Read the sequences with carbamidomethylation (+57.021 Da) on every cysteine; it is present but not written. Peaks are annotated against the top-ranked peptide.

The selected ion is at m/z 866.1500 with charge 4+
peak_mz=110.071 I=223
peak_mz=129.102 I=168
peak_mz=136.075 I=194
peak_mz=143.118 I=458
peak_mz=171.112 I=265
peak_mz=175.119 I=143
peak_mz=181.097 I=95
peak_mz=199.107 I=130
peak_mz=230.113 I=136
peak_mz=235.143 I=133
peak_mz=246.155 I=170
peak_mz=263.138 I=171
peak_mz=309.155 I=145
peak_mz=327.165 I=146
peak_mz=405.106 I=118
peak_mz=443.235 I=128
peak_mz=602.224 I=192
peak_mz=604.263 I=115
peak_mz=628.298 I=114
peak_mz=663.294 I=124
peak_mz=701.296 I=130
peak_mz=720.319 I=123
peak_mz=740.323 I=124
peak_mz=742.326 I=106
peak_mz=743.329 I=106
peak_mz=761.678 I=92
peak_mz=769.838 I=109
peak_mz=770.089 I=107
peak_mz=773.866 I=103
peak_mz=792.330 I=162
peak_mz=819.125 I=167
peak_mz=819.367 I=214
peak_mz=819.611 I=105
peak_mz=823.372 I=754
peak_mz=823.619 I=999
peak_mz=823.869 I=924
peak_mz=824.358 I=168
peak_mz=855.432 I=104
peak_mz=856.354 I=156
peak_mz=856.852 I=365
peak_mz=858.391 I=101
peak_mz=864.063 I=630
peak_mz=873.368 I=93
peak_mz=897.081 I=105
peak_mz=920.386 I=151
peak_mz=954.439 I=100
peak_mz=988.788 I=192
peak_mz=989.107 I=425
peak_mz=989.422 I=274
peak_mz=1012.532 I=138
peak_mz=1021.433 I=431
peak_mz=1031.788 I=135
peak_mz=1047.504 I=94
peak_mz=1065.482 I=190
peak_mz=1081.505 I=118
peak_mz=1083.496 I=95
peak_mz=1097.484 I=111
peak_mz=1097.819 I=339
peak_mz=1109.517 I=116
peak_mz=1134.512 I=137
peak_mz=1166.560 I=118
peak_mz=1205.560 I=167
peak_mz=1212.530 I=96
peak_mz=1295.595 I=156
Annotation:
823.619  y28(4+) M+1
823.869  y28(4+) M+2
823.372  y28(4+)
864.063  y22(3+)
143.118  a2
1021.433  y8
1097.819  y28(3+) M+1
171.112  b2
602.224  internal PTQCD
988.788  y25(3+)
246.155  y2
1205.560  y10
792.330  y6
1295.595  y22(2+)
920.386  y7
327.165  internal PTQ
309.155  internal PPN
175.119  y1
1134.512  y9
701.296  internal PTQCDV
663.294  y5
1097.484  y28(3+)
897.081  y23(3+)
1047.504  b10-H2O
Assignment: AVPTQCDVPPNSRFDCAPDKAITQEQCEAR picked at isotope +1
Certainty: good
Explained intensity: 55%; Cleavages seen: 12 of 29; From protein: Lysosomal alpha-glucosidase (GAA, P10253); Species: Homo sapiens; Residues the ladder does not order: A1-V2, P3-Q5, C6-D7, P9-K20, Q26-E28

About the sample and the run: Source species: Homo sapiens. Sample conditions: material: urine; clinical group: healthy; extract: protein fraction (ultrafiltration retentate, digested); fraction: fraction 6; method: LC-MS/MS, Q Exactive. Tandem mass spectra were obtained by HCD.